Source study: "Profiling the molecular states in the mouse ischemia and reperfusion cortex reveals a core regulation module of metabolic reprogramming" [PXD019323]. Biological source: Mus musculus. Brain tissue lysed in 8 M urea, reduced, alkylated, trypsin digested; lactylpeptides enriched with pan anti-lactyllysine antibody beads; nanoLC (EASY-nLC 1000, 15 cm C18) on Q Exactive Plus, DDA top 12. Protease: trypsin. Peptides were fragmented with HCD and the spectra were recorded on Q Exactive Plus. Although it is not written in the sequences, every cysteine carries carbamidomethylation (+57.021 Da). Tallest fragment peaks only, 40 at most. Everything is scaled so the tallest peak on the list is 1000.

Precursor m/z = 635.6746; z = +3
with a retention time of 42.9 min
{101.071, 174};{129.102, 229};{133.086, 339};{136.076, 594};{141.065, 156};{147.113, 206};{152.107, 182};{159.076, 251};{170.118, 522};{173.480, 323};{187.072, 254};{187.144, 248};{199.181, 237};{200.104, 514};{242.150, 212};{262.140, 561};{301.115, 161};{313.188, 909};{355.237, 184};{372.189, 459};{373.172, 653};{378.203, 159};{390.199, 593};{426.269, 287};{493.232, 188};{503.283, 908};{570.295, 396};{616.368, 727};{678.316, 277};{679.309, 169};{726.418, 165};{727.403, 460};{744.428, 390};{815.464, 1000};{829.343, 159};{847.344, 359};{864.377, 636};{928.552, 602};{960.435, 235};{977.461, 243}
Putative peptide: GEYK(hib)DNALLAQLIQDK
ID confidence: 0.85
Modifications: hydroxyisobutyrylation on K4
Chemical formula: C84H137N21O29
Precursor error: +6.7 ppm
Bonds covered: 10 of 15
Protein match: Syntaxin-binding protein 1 (Stxbp1, O08599)
Location: 193-208
Measured neutral mass: 1904.002 Da
Order not shown by the fragments: G1-E2, Y3-A7
Explained peaks:
815.464 y(7)
313.188 int(LAQ)
503.283 y(4)
616.368 y(5)
373.172 y(3)-NH3
864.377 b(7)
928.552 y(8)
136.076 immonium Y
390.199 y(3)
262.140 y(2)
200.104 int(AQ)
727.403 y(6)-NH3
372.189 y(3)-H2O
744.428 y(6)
847.344 b(7)-NH3
426.269 int(LLAQ)
187.072 b(2)
159.076 a(2)
977.461 b(8)
960.435 b(8)-NH3
129.102 y(1)-H2O
242.150 int(QL)
147.113 y(1)
493.232 int(YK(hib)D)
355.237 int(QLI)
101.071 immonium Q
726.418 y(6)-H2O
301.115 int(DNA)
378.203 int(YK(hib))